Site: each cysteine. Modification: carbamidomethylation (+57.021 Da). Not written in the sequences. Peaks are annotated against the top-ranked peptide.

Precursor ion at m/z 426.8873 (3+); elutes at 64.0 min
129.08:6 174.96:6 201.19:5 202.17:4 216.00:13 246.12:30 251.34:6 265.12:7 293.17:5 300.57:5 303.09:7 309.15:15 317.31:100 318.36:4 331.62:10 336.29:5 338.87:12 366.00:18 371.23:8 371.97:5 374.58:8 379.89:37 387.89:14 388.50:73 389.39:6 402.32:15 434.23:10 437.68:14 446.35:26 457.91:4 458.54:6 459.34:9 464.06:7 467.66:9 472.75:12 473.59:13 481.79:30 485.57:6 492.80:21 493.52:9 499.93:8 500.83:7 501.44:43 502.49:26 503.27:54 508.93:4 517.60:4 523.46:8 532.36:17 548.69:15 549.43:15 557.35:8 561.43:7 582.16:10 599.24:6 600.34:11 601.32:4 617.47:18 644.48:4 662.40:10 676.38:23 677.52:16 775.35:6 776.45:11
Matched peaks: 246.12 is y2, 317.31 is y3, 503.27 is y5, 617.47 is y6, 309.15 is y6^2+, 366.00 is y7^2+, 216.00 is b2, 434.23 is b4, 549.43 is b5, 662.40 is b6, 331.62 is b6^2+, 776.45 is b7, 446.35 is b8^2+, 481.79 is b9^2+, 371.23 is y4-NH3, 379.89 is b7-H2O^2+, 472.75 is b9-H2O^2+, 388.50 is y4 or b7^2+, 532.36 is y10^2+ or b5-NH3
Candidate peptides:
- SKFADLNDAAAR 99%
PTMs: none
Chemical formula: C54H87N17O19
Theoretical neutral mass: 1277.6364 Da
Precursor error: +2.9 ppm
Intensity explained: 54%
Backbone bonds with an ion: 8 of 11
Protein: Glial fibrillary acidic protein (GFAP, Q28115)
Residues: 255-266
Species: Bos taurus
Measured neutral mass: 1277.640 Da

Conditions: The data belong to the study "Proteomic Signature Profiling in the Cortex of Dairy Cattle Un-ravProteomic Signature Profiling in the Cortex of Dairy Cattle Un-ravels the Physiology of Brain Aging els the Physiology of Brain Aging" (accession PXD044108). The analysed material came from Bos taurus. Conditions of this sample: material: brain cortex; health: healthy; treatment: aged (16-24 years). Protease: trypsin. Precursors were fragmented using CID; instrument: LTQ Orbitrap. Fragment m/z values are accurate only to about 0.5.